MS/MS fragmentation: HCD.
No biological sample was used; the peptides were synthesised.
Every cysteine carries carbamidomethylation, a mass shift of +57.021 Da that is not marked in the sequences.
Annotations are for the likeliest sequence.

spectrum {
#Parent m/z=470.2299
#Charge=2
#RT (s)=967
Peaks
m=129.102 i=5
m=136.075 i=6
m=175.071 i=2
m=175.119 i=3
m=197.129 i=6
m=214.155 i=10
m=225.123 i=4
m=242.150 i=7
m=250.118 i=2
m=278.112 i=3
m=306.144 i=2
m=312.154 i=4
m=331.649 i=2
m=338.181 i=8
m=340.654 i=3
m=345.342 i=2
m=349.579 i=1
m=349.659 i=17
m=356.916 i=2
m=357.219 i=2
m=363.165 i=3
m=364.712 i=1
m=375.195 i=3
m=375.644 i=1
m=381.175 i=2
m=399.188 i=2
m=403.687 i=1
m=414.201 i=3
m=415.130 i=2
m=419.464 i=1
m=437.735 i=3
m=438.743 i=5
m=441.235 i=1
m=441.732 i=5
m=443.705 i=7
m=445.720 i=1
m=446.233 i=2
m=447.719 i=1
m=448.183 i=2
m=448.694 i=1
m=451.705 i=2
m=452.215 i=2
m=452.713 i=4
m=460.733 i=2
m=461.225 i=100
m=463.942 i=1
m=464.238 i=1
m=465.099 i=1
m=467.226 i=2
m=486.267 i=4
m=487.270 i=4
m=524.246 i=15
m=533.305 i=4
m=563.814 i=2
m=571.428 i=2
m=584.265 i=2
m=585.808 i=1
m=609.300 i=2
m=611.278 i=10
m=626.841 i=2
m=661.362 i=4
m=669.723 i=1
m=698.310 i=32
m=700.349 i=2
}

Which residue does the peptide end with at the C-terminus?
The residue is arginine (R).

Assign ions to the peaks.
136.08 imm(Y); 175.07 internal SS; 175.12 y1; 214.16 a2; 225.12 b2-NH3; 242.15 b2; 306.14 y5²⁺; 312.15 b3-NH3; 338.18 y2; 340.65 y6-H2O²⁺; 349.66 y6²⁺; 399.19 b4-NH3; 461.23 precursor-H2O²⁺; 467.23 y3; 524.25 y4; 584.27 b6-H2O; 611.28 y5; 698.31 y6

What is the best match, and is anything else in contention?
QISSGEYR
Estimated confidence: firm, 99%
Lower-ranked matches: -

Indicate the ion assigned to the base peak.
m/z 461.225 is due to precursor-H2O²⁺, that is, the whole peptide after loss of water.

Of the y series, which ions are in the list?
y1, y2, y3, y4, y5 and y6.

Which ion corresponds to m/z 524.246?
Assignment for m/z 524.246: y4, i.e. the last 4 residues (GEYR), charge 1+.

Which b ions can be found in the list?
b2.